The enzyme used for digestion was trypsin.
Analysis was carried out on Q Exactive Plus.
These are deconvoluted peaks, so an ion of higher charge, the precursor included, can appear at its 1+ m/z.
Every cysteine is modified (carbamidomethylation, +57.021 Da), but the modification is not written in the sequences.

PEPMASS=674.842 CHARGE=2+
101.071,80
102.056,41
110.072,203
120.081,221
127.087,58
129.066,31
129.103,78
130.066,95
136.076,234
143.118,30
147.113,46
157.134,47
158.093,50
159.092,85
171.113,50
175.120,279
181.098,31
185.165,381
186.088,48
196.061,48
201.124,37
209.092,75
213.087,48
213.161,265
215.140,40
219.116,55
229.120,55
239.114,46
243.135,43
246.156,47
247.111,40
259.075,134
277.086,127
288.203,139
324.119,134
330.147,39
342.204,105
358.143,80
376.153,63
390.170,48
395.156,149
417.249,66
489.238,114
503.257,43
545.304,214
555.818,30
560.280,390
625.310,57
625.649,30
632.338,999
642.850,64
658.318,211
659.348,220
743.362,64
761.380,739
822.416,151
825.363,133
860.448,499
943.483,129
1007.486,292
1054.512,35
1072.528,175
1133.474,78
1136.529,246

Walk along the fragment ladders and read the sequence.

With a charge of 2+, the precursor at m/z 674.842 amounts to 1347.669 Da as a neutral molecule.

y ladder from the C-terminus, baseline water + proton = 19.018:
y1 175.120: +156.102 = R
y2 288.203: +113.083 = L/I
y3 417.249: +129.046 = E
y ion 545.304: +128.055 = a mass that would fit Q, or A + G
y ion 632.338: +87.034 = S
y ion 761.380: +129.042 = E
y ion 860.448: +99.068 = V
y ion 1007.486: +147.038 = M(+15.99)
y ion 1136.529: +129.043 = E
Delta mass, final y ion to intact peptide (MH+): 212.15 = a mass that would fit L/I + V

b ions, from the N-terminus, starting at a proton (1.007):
b2 213.161: +212.154 = a mass that would fit L/I + V
b3 342.204: +129.043 = E
b4 489.238: +147.034 = M(+15.99)

Putting the steps together: <212.154>EM[+15.9949]VES<128.055>ELR. This is not a full sequence. I and L are not distinguished.

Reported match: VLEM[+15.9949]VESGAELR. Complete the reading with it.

The gap of 212.154 is VL, calculated 212.152.
The gap of 128.055 is GA, calculated 128.059.
The peptide's calculated mass is 1347.670 Da.

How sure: high, 99%
Identified fragments:
m/z 175.120: y1
m/z 288.203: y2
m/z 417.249: y3
m/z 545.304: y5
m/z 632.338: y6
m/z 761.380: y7
m/z 860.448: y8
m/z 1007.486: y9
m/z 1136.529: y10
m/z 625.310: y11++
m/z 213.161: b2
m/z 342.204: b3
m/z 489.238: b4
m/z 158.093: y1-NH3
m/z 943.483: y9-CH4SO
m/z 1072.528: y10-CH4SO
m/z 185.165: a2
m/z 101.071: internal-GA-CO
m/z 129.066: internal-GA
m/z 201.124: internal-VE-CO
m/z 215.140: internal-LE-CO
m/z 219.116: internal-M[+15.9949]V-CO
m/z 229.120: internal-VE
m/z 243.135: internal-LE
m/z 247.111: internal-M[+15.9949]V
m/z 259.075: internal-EM[+15.9949]-H2O
m/z 277.086: internal-EM[+15.9949]
m/z 358.143: internal-EM[+15.9949]V-H2O
m/z 376.153: internal-EM[+15.9949]V
m/z 390.170: internal-LEM[+15.9949]
m/z 102.056: E immonium